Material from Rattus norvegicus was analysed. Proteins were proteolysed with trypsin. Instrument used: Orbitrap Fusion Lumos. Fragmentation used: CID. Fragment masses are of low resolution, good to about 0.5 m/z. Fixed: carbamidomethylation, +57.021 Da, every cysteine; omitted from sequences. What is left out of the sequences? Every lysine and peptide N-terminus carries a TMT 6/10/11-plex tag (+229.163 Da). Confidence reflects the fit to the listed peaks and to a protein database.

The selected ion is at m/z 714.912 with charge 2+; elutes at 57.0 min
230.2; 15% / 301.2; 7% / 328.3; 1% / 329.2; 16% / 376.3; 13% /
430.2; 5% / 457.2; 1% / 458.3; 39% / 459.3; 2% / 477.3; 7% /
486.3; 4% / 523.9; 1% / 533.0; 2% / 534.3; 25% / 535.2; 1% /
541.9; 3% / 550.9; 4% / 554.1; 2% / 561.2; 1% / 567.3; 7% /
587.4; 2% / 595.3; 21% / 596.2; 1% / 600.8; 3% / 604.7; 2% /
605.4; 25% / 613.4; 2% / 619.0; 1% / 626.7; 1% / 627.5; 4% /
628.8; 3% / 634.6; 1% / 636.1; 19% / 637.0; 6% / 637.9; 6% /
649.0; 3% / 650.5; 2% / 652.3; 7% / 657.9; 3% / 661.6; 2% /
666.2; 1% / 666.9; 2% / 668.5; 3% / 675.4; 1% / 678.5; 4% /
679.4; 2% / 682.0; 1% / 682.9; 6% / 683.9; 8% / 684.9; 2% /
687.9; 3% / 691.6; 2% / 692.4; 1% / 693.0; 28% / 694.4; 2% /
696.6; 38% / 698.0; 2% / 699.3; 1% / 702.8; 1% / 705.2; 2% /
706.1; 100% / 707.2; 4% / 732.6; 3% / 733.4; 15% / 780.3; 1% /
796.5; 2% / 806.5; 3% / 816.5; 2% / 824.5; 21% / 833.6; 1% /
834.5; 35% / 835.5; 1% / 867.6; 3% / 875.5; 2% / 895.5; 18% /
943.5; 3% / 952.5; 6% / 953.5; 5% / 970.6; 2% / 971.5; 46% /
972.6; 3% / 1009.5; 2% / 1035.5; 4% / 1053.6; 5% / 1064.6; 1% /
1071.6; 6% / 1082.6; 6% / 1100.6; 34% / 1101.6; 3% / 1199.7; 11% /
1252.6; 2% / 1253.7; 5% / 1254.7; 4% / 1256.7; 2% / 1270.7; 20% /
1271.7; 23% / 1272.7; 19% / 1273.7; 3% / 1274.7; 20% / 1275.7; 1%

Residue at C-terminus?
K (lysine).

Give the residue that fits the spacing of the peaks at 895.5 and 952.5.
The distance between the peaks is 57.0, which fits the residue mass of glycine (G), 57.0.

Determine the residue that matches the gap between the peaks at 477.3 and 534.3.
The gap is 57.0, which matches glycine (G), residue mass 57.0.

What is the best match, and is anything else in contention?
VEHTQAGTK
Reliability: 0.99

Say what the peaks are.
y1 376.3; y2 477.3; y3 534.3; y4 605.4; y5 733.4; y6 834.5; y7 971.5; y7(2+) 486.3; y8 1100.6; y8(2+) 550.9; b1 329.2; b2 458.3; b3 595.3; b5 824.5; b6 895.5; b7 952.5; b8 1053.6; y4-H2O 587.4; y6-H2O 816.5; y8-H2O 1082.6; b5-H2O 806.5; b8-H2O 1035.5; a1 301.2; a2 430.2; a3 567.3; a5 796.5; p-H2O(2+) 706.1; y3 iso1 535.2; b3 iso1 596.2; y6 iso1 835.5; y7 iso1 972.6; y8 iso1 1101.6